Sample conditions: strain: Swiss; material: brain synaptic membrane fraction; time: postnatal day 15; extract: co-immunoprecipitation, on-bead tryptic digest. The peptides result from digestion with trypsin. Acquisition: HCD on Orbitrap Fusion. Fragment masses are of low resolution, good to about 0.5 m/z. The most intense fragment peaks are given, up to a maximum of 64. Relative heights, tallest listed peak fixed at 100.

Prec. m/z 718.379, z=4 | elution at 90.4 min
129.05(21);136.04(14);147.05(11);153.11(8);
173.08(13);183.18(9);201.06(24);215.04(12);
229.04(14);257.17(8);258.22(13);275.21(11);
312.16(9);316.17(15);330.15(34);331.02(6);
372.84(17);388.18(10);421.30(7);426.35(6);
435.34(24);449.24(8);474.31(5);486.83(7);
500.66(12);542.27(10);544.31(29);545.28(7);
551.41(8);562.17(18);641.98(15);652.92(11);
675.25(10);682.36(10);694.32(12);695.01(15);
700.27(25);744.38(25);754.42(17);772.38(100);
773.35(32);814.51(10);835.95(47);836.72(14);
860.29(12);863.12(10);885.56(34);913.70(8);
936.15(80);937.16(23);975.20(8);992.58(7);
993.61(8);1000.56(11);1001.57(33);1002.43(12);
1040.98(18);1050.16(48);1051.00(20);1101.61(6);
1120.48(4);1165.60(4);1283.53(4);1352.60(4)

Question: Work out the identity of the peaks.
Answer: 147.05 [y1], 275.21 [y2], 388.18 [y3], 682.36 [y5], 835.95 [y13 2+], 885.56 [y14 2+], 936.15 [y15 2+], 1001.57 [y16 2+], 1050.16 [y17 2+], 449.24 [b3], 562.17 [b4], 330.15 [b5 2+], 772.38 [b6], 435.34 [b7 2+], 1000.56 [b8], 500.66 [b8 2+], 1101.61 [b9], 551.41 [b9 2+], 129.05 [y1-H2O], 257.17 [y2-H2O], 258.22 [y2-NH3], 992.58 [y16-H2O 2+], 544.31 [b4-H2O], 754.42 [b6-H2O], 421.30 [a3], 744.38 [a6], 860.29 [y21 3+ or b21-H2O 3+], 136.04 [imm Y], 773.35 [b6 isotope]

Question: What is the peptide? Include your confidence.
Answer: EYRIPLPMTVDEYRIAQLYMIQK (high)